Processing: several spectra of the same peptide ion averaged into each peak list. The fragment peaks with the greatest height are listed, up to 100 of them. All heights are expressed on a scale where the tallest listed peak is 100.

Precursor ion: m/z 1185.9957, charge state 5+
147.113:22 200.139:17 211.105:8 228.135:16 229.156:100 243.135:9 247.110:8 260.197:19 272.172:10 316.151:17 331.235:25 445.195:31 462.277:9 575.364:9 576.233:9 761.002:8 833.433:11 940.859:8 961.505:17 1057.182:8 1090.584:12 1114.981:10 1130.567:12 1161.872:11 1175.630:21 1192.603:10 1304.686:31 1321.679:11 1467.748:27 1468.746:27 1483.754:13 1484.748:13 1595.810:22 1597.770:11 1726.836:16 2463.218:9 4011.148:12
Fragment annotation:
147.113  y1+
260.197  y2+
316.151  internal SDL
331.235  y3+
445.195  internal SDLE
462.277  y4+
575.364  y5+
833.433  y7+
961.505  y8+
1175.630  y10+
1304.686  y11+
1467.748  y12+
1468.746  y12+ iso1
1595.810  y13+
1726.836  y14+
First choice: RIKFEMEQNLRQGVDADINGLRQVLDNLTMEKSDLEMQYETLQEELMALK [60%]; else anything else [40%]

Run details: The sample is from Homo sapiens. Fragmentation method: HCD.